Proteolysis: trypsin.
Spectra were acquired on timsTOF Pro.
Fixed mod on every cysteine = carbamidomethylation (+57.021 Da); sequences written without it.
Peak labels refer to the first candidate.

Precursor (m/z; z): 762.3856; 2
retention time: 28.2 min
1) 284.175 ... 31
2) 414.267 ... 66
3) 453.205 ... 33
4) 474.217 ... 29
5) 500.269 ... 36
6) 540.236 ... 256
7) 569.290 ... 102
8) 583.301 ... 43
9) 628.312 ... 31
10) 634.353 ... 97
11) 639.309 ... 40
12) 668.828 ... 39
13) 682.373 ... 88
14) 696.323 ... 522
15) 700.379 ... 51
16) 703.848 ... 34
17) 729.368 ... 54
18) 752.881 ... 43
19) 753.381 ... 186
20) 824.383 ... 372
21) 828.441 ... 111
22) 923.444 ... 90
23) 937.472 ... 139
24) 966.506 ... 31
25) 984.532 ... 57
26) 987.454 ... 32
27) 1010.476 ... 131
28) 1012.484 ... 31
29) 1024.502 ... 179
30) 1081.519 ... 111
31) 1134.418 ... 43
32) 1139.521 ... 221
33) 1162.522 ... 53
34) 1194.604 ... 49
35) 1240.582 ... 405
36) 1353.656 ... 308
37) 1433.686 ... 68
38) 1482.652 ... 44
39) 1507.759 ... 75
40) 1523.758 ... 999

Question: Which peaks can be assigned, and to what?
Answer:
* 1523.758 = p
* 696.323 = y6
* 1240.582 = y11
* 824.383 = y7
* 1353.656 = y12
* 540.236 = y4
* 1139.521 = y10
* 753.381 = p-H2O++
* 1024.502 = y9
* 937.472 = y8
* 828.441 = b8
* 569.290 = b6-H2O
* 682.373 = b7-H2O
* 984.532 = b10
* 700.379 = b7
* 639.309 = y5
* 668.828 = y12-NH3++
* 500.269 = b5
* 703.848 = y13-H2O++
* 453.205 = y3
* 966.506 = b10-H2O

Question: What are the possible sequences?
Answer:
1) VALTDSIQGVSYDR (confidence 0.99)

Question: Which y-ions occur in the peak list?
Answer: y3, y4, y5, y6, y7, y8, y9, y10, y11 and y12.

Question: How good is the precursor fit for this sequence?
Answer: The theoretical value, m/z 762.3886, yields a relative error of -4.0 ppm.

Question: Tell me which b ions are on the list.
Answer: b5, b7, b8 and b10.